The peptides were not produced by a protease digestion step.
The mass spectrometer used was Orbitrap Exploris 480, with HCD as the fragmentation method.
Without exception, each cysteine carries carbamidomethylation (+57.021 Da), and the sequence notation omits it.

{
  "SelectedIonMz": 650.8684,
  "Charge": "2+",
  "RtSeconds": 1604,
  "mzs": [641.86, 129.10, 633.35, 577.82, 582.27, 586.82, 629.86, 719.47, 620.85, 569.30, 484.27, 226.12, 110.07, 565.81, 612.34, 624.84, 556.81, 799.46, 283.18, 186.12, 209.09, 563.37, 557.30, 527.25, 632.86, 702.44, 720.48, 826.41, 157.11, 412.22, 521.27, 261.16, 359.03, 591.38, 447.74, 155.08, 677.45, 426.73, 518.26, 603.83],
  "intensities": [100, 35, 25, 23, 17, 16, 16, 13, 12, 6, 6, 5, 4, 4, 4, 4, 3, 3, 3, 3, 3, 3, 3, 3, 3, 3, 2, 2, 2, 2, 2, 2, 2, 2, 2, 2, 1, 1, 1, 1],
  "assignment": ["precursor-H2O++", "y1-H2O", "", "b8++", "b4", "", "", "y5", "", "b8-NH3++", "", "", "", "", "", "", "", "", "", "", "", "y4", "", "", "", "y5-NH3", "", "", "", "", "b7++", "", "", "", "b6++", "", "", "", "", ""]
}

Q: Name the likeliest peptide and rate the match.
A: RFYDRRFLK
Match probability: 0.99

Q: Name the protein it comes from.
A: NADH dehydrogenase [ubiquinone] 1 beta subcomplex subunit 5, mitochondrial (NDUFB5, O43674), residues 61 to 69.

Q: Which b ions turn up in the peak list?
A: b4, b6, b7 and b8.